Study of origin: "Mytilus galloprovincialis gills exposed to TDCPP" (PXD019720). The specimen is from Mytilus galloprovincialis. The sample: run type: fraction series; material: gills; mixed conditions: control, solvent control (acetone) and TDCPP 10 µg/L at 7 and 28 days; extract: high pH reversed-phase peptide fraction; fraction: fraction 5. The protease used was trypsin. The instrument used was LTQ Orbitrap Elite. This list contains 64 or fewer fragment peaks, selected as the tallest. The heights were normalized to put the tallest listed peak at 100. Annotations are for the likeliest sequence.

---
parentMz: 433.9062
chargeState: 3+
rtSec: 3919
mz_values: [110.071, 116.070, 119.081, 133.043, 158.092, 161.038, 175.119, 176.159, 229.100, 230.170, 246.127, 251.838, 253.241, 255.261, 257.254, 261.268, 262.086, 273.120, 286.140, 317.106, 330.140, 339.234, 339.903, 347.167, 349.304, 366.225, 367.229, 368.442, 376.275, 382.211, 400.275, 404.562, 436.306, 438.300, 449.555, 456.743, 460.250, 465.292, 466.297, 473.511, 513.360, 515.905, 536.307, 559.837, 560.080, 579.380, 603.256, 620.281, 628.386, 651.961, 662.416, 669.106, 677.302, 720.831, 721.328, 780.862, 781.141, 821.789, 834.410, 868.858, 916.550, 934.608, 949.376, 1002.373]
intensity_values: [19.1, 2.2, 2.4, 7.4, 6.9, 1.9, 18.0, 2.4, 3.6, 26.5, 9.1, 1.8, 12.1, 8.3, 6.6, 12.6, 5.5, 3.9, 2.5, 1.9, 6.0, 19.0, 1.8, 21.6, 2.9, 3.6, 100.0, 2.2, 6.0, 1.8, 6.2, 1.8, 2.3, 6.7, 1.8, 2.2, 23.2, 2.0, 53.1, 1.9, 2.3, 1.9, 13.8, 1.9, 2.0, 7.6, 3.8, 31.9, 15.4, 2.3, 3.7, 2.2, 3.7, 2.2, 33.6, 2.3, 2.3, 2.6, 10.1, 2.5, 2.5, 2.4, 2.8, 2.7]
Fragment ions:
175.119,y1
347.167,y3
460.250,y4
620.281,y5
721.328,y6
834.410,y7
367.229,b1
466.297,b2
579.380,b3
158.092,y1-NH3
273.120,y2-NH3
330.140,y3-NH3
603.256,y5-NH3
662.416,b4-H2O
339.234,a1
438.300,a2
262.086,int TC(cam)
286.140,int LGD
110.071,imm(H)
133.043,imm(C(cam))
230.170,whole tag
Candidate peptides:
1. (tmt)-HVLTC(cam)LGDR - almost certain, 99%
PTMs: a TMT 6/10/11-plex tag on the N-terminus and carbamidomethylation on C5; Molecular formula: C52[13C]4H95N16[15N]O16S; Mass error: -0.0 ppm; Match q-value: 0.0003; Taxon: Mytilus galloprovincialis; Stretches of unproven order: G7-D8